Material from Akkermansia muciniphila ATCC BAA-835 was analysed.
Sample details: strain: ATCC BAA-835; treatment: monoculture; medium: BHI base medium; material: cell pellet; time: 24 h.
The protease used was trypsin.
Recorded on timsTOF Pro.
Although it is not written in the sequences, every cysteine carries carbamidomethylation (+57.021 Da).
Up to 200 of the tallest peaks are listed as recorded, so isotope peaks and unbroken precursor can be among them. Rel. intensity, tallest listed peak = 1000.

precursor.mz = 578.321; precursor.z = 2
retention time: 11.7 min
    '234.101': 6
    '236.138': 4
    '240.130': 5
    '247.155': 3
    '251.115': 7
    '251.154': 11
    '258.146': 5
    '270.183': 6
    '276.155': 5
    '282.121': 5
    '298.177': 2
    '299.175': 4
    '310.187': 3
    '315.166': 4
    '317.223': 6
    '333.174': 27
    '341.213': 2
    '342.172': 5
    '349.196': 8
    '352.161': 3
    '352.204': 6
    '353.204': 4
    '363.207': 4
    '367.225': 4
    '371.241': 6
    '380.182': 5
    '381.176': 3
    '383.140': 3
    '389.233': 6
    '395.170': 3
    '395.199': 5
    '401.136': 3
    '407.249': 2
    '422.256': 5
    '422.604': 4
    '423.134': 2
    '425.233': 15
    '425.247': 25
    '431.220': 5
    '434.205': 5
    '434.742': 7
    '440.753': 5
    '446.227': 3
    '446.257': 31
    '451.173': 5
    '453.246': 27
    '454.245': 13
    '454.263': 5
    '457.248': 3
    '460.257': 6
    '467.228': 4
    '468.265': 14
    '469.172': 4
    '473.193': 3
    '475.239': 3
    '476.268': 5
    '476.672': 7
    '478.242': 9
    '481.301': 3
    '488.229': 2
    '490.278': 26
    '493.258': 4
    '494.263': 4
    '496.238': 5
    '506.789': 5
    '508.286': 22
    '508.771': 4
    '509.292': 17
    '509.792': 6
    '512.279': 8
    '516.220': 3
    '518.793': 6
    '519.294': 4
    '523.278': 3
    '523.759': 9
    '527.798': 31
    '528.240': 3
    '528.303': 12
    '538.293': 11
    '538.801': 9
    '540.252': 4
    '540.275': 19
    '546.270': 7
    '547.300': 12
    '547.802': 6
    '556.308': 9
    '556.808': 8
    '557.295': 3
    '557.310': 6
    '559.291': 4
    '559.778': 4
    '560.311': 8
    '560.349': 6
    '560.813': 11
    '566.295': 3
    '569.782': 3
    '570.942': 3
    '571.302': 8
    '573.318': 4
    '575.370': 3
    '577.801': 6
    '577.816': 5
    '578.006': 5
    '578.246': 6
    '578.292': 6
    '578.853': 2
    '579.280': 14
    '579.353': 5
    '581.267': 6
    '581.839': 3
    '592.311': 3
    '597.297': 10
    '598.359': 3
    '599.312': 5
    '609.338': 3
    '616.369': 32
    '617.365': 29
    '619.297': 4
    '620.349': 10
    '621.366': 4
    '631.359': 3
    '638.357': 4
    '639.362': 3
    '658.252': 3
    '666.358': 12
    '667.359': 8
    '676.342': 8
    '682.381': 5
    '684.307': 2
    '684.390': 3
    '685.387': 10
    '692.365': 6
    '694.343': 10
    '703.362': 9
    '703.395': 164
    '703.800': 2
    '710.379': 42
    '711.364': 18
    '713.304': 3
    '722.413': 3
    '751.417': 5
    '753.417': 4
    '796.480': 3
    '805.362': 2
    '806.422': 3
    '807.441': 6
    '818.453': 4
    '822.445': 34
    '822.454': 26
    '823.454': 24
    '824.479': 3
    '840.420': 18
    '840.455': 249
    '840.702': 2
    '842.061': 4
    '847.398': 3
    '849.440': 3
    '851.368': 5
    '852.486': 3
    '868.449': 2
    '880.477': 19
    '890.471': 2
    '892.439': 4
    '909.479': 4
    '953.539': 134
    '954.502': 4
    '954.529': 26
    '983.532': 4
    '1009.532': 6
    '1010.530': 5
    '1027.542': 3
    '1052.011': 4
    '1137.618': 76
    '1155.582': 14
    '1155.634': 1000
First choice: TTIHSGLLGEK
Chance of being right: 99%
Mods: none; Formula: C50H86N14O17; Calculated monoisotopic mass: 1154.6295 Da; Backbone bonds with an ion: 10 of 10; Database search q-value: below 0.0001; Protein: Anaerobic ribonucleoside-triphosphate reductase activating protein (Amuc_0860, B2UQF8); Location: 164-174; Organism: Akkermansia muciniphila; Measured neutral mass: 1154.627 Da
Labelled peaks:
precursor	1155.634
y8	840.455
y7	703.395
y9	953.539
b7	710.379
y8-H2O	822.445
y6	616.369
y10 2+	527.798
y4	446.257
y3	333.174
b4	453.246
a4	425.247
y8-H2O iso1	823.454
b5	540.275
b9	880.477
y9-H2O 2+	468.265
b4 iso1	454.245
y10 2+ iso1	528.303
b6	597.297
y7-H2O	685.387
a5	512.279
b7-H2O	692.365
b10	1009.532
y7 2+	352.204
y10-H2O 2+	518.793
a7	682.381
y2-H2O	258.146
int HSG	282.121
b9 2+	440.753
b10 iso1	1010.530
y2	276.155
y10-H2O 2+ iso1	519.294
y3-H2O	315.166
a9	852.486
y6-H2O	598.359
b3-H2O	298.177